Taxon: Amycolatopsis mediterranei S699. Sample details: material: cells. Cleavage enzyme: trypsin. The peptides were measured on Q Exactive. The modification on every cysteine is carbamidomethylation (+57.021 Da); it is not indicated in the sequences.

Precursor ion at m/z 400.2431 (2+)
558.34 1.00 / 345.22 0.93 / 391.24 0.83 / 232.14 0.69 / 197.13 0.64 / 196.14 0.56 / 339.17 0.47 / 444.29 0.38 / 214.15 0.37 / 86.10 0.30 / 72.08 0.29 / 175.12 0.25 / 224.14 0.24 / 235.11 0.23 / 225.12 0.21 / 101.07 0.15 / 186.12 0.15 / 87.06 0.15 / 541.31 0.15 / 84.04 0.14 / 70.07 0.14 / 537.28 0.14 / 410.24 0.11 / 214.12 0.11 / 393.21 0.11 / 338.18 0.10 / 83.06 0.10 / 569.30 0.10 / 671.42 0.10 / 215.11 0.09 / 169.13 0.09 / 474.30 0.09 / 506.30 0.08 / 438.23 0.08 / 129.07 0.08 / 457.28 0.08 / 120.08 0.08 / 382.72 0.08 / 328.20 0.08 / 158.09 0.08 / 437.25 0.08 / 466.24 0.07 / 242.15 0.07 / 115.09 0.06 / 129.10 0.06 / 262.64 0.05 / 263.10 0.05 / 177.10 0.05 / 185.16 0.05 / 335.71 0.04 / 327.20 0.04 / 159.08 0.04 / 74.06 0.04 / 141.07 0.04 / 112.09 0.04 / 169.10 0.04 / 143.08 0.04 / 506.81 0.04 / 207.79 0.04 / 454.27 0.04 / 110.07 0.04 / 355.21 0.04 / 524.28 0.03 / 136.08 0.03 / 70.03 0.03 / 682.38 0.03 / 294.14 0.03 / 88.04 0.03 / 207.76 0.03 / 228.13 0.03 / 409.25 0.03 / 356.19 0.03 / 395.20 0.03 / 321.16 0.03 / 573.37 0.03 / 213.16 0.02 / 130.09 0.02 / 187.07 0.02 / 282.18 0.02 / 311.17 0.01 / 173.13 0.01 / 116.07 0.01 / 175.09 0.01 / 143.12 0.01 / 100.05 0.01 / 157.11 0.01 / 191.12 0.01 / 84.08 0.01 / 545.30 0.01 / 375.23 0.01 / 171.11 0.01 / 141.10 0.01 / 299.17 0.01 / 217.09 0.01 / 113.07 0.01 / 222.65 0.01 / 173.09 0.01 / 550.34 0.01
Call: QLNVIGR 99%
Theoretical neutral mass: 798.4712 Da
Precursor mass error: +0.6 ppm
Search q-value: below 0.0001
Protein match: Methionine aminopeptidase (map, A0A9R0NU06)
Location: 179-185
Protein's organism: Amycolatopsis mediterranei
Neutral mass: 798.472 Da
Order taken from the database: none
Peak annotations: imm(V) at 72.08; imm(Q-17) at 84.04; imm(L/I) at 86.10; imm(N) at 87.06; a1 at 101.07; imm(R-17) at 112.09; int(IG-28) at 143.12; y1-18 at 157.11; y1-17 at 158.09; int(IG) at 171.11; y1 at 175.12; int(VI-28) at 185.16; int(NV-28) at 186.12; int(VI) at 213.16; int(NV) at 214.12; a2 at 214.15; y2-17 at 215.11; y4^2 at 222.65; b2-18 at 224.14; b2-17 at 225.12; int(LN) at 228.13; y2 at 232.14; b2 at 242.15; int(LNV) at 327.20; a3 at 328.20; b3-18 at 338.18; b3-17 at 339.17; y3 at 345.22; b3 at 356.19; parent-18^2 at 391.24; b4-18 at 437.25; b4-17 at 438.23; y4 at 444.29; y5-17 at 541.31; b5-18 at 550.34; y5 at 558.34; y6 at 671.42